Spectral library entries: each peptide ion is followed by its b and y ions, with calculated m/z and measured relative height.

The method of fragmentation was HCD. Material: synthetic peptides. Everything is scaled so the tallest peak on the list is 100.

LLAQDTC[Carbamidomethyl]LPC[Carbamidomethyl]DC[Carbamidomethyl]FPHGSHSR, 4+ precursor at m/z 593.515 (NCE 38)
175.119 : 14.1 = y1
227.175 : 15.2 = b2
262.151 : 8.0 = y2
298.213 : 4.4 = b3
340.665 : 9.8 = y6++
389.191 : 9.2 = y7++
399.210 : 6.6 = y3
426.271 : 4.7 = b4
486.200 : 5.2 = y12+++
486.242 : 6.0 = y4
541.298 : 7.7 = b5
542.741 : 7.3 = y9++
543.263 : 38.7 = y5
600.254 : 6.8 = y10++
642.346 : 4.2 = b6
728.796 : 28.1 = y12++
777.375 : 100.0 = y7
785.338 : 2.1 = y13++
802.376 : 5.7 = b7
924.443 : 14.8 = y8
1084.474 : 10.3 = y9
1199.501 : 11.0 = y10
1359.532 : 5.6 = y11

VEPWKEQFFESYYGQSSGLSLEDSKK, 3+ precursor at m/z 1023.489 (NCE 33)
147.113 : 20.9 = y1
229.118 : 85.2 = b2
275.208 : 11.8 = y2
362.240 : 46.9 = y3
477.267 : 50.0 = y4
606.309 : 42.0 = y5
668.341 : 11.4 = y13++
719.393 : 30.8 = y6
749.873 : 13.9 = y14++
806.425 : 86.1 = y7
897.446 : 16.2 = b7
919.509 : 22.5 = y8
976.531 : 57.3 = y9
1063.563 : 59.6 = y10
1150.595 : 96.5 = y11
1278.654 : 14.8 = y12
1335.675 : 100.0 = y13
1498.738 : 23.7 = y14

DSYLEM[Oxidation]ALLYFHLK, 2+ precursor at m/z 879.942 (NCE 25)
147.113 : 15.4 = y1
203.066 : 1.8 = b2
260.197 : 26.9 = y2
366.130 : 75.2 = b3
397.256 : 46.9 = y3
479.214 : 32.2 = b4
544.324 : 71.4 = y4
576.318 : 6.2 = y9++
608.256 : 22.8 = b5
640.839 : 20.8 = y10++
697.381 : 66.7 = y11++
707.388 : 97.7 = y5
755.292 : 15.0 = b6
778.913 : 67.0 = y12++
820.472 : 80.9 = y6
822.429 : 21.5 = y13++
826.329 : 36.9 = b7
933.556 : 65.0 = y7
939.413 : 40.5 = b8
1004.593 : 59.3 = y8
1052.497 : 29.3 = b9
1151.628 : 75.6 = y9
1215.560 : 17.5 = b10
1280.671 : 100.0 = y10
1362.629 : 8.9 = b11
1393.755 : 27.9 = y11
1499.688 : 14.1 = b12
1556.818 : 1.9 = y12
1612.772 : 13.5 = b13

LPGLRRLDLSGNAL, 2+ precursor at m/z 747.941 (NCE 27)
132.102 : 1.8 = y1
203.139 : 4.2 = y2
211.144 : 1.8 = b2
268.166 : 2.7 = b3
317.182 : 1.7 = y3
374.203 : 1.6 = y4
461.285 : 100.0 = b8++
517.827 : 10.9 = b9++
537.351 : 3.5 = b5
561.343 : 6.5 = b10++
574.320 : 19.6 = y6
589.854 : 5.6 = b11++
614.362 : 1.6 = y11++
642.873 : 12.0 = y12++
646.875 : 12.1 = b12++
682.394 : 22.1 = b13++
691.399 : 95.0 = y13++
693.452 : 2.9 = b6
921.563 : 15.8 = b8
958.532 : 3.1 = y9

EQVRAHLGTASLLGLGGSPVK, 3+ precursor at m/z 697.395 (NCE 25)
147.113 : 14.6 = y1
343.234 : 11.9 = y3
361.191 : 8.4 = b6++
417.733 : 15.7 = b7++
446.243 : 14.5 = b8++
487.287 : 7.0 = y5
496.767 : 18.7 = b9++
532.286 : 31.0 = b10++
544.309 : 29.8 = y6
575.802 : 46.1 = b11++
584.315 : 7.0 = b5
632.344 : 57.6 = b12++
657.393 : 17.5 = y7
688.886 : 84.4 = b13++
714.414 : 100.0 = y8
717.397 : 38.4 = b14++
721.374 : 14.8 = b6
773.939 : 18.5 = b15++
802.449 : 8.2 = b16++
827.499 : 38.7 = y9
830.960 : 6.4 = b17++
874.476 : 12.8 = b18++
940.583 : 6.9 = y10
972.537 : 7.4 = b20++
1027.615 : 19.2 = y11
1256.721 : 11.5 = y14

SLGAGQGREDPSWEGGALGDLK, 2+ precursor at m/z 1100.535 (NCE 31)
147.113 : 11.7 = y1
201.123 : 3.4 = b2
258.145 : 4.6 = b3
260.197 : 45.4 = y2
329.182 : 2.4 = b4
375.224 : 6.4 = y3
432.245 : 19.7 = y4
514.262 : 1.1 = b6
545.329 : 15.5 = y5
616.366 : 4.3 = y6
671.313 : 1.4 = b13++
673.388 : 5.2 = y7
727.385 : 3.4 = b8
730.409 : 19.9 = y8
735.834 : 2.0 = b14++
764.345 : 1.3 = b15++
792.856 : 5.2 = b16++
828.374 : 5.5 = b17++
843.908 : 2.0 = y16++
856.427 : 4.3 = b9
859.452 : 9.0 = y9
884.916 : 2.2 = b18++
907.937 : 0.8 = y17++
913.427 : 0.7 = b19++
936.448 : 3.8 = y18++
970.940 : 9.2 = b20++
971.454 : 100.0 = b10
1000.477 : 9.2 = y20++
1027.482 : 2.6 = b21++
1045.531 : 3.4 = y10
1057.019 : 0.7 = y21++
1068.507 : 3.5 = b11
1132.563 : 1.4 = y11
1155.539 : 5.9 = b12
1229.616 : 48.5 = y12
1341.618 : 7.1 = b13
1344.643 : 1.8 = y13
1470.661 : 14.2 = b14
1473.686 : 0.9 = y14
1527.682 : 2.9 = b15
1584.704 : 2.5 = b16
1655.741 : 5.5 = b17
1686.808 : 1.5 = y16
1768.825 : 5.3 = b18
1825.846 : 1.4 = b19
1940.873 : 14.7 = b20

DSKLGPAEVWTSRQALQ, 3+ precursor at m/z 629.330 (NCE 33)
147.076 : 100.0 = y1
203.066 : 9.2 = b2
260.160 : 21.1 = y2
299.663 : 6.4 = b6++
331.161 : 23.7 = b3
331.198 : 1.3 = y3
335.182 : 6.4 = b7++
399.703 : 24.3 = b8++
444.245 : 42.7 = b4
449.237 : 7.9 = b9++
459.256 : 2.3 = y4
495.262 : 1.8 = y8++
501.267 : 28.6 = b5
542.277 : 10.3 = b10++
592.801 : 6.1 = b11++
615.357 : 8.8 = y5
669.357 : 21.9 = b7
693.362 : 3.8 = y12++
702.389 : 39.7 = y6
714.367 : 18.1 = b13++
778.397 : 24.4 = b14++
778.415 : 24.4 = y14++
798.399 : 79.2 = b8
803.437 : 64.8 = y7
813.915 : 58.5 = b15++
870.457 : 24.4 = b16++
897.468 : 40.0 = b9
989.516 : 32.8 = y8
1083.547 : 2.9 = b10
1088.585 : 3.9 = y9
1184.595 : 4.6 = b11

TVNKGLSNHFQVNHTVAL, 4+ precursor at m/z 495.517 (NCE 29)
132.102 : 100.0 = y1
201.123 : 31.0 = b2
203.139 : 22.4 = y2
315.166 : 3.1 = b3
443.261 : 4.3 = b4
476.254 : 11.7 = b9++
500.283 : 7.0 = b5
526.271 : 41.7 = b14+++
540.314 : 2.8 = y5
549.788 : 5.4 = b10++
559.953 : 75.0 = b15+++
583.309 : 8.6 = y10++
592.976 : 14.1 = b16+++
593.648 : 12.2 = y16+++
613.817 : 7.2 = b11++
616.655 : 27.5 = b17+++
663.352 : 4.6 = b12++
720.373 : 18.6 = b13++
788.903 : 13.1 = b14++

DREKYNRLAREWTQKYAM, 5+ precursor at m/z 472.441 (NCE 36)
150.058 : 100.0 = y1
221.095 : 21.8 = y2
265.140 : 1.4 = b4++
272.135 : 11.2 = b2
321.498 : 2.1 = b7+++
346.672 : 1.5 = b5++
384.159 : 1.9 = y3
401.178 : 9.7 = b3
434.906 : 4.2 = b10+++
477.920 : 6.8 = b11+++
481.744 : 6.0 = b7++
512.254 : 8.3 = y4
529.273 : 12.1 = b4
538.286 : 5.4 = b8++
539.946 : 6.1 = b12+++
556.288 : 3.7 = y13+++
573.629 : 19.1 = b13+++
610.642 : 16.6 = y14+++
616.315 : 30.0 = b14+++
640.312 : 3.0 = y5
653.340 : 16.4 = y15+++
659.013 : 55.6 = b15+++
915.459 : 2.4 = y14++
923.969 : 2.1 = b14++